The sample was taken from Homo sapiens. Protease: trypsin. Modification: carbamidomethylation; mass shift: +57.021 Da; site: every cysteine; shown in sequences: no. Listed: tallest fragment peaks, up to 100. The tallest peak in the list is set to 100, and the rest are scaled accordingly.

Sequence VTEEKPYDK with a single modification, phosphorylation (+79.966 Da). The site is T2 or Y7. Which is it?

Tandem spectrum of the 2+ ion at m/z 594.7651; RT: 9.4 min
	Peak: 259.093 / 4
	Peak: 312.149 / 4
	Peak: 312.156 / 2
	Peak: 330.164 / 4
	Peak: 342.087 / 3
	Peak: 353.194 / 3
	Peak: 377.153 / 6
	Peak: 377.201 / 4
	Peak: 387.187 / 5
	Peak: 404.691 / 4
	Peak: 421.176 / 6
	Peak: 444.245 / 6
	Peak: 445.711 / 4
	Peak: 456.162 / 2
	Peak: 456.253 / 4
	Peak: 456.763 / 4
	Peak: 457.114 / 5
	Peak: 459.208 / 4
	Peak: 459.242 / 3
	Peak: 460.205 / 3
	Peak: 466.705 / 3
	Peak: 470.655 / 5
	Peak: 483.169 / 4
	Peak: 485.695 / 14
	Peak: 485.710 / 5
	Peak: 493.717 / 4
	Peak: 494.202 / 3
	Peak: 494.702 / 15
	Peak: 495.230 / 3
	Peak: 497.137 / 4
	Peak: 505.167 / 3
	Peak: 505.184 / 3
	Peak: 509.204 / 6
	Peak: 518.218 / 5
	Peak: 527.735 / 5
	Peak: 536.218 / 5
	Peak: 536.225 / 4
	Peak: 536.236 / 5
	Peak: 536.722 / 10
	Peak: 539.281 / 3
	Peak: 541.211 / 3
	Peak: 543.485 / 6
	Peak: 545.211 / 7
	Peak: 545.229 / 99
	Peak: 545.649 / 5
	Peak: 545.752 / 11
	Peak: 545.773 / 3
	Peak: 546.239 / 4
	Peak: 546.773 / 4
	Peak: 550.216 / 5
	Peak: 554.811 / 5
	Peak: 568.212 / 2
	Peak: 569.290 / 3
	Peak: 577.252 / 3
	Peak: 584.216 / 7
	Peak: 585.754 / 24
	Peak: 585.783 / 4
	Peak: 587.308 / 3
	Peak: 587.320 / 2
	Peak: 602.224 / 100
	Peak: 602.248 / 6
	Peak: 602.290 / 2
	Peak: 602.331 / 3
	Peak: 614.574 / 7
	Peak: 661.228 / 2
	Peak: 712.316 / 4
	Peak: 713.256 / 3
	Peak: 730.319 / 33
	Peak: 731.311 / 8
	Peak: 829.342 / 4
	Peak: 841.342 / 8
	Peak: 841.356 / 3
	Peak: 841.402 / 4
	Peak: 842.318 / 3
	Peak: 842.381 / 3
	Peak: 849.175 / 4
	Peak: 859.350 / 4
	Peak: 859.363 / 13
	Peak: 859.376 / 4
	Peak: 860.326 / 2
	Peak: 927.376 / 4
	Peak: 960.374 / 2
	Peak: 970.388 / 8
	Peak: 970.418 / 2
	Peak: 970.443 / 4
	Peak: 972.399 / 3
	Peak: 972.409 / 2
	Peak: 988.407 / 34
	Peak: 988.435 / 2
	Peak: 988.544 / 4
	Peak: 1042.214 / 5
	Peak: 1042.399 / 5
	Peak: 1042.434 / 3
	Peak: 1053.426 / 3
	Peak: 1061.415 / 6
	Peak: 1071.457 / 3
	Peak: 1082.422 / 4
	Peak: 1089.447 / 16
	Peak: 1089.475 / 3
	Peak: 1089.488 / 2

Judged by y4 at 602.224, y5 at 730.319 and y7 at 988.407, the fit is to Y7 and not to T2. Result: site Y7, VTEEKPY[Phospho]DK.

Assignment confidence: almost certain
Peak labels:
259.093,internal-EE
312.156,b3-H2O
330.164,b3
387.187,internal-EEK
421.176,y6-H2O++
459.208,b4
485.695,y7-H2O++
494.702,y7++
505.167,y3
536.225,y8-H2O++
536.722,y8-NH3++
545.229,y8++
545.773,parent-H3PO4++
569.290,b5-H2O
584.216,y4-H2O
585.754,parent-H2O++
587.308,b5
602.224,y4
712.316,y5-H2O
730.319,y5
841.356,y6-H2O
842.318,y6-NH3
859.363,y6
927.376,b7
970.388,y7-H2O
988.407,y7
1042.399,b8
1071.457,y8-H2O
1089.447,y8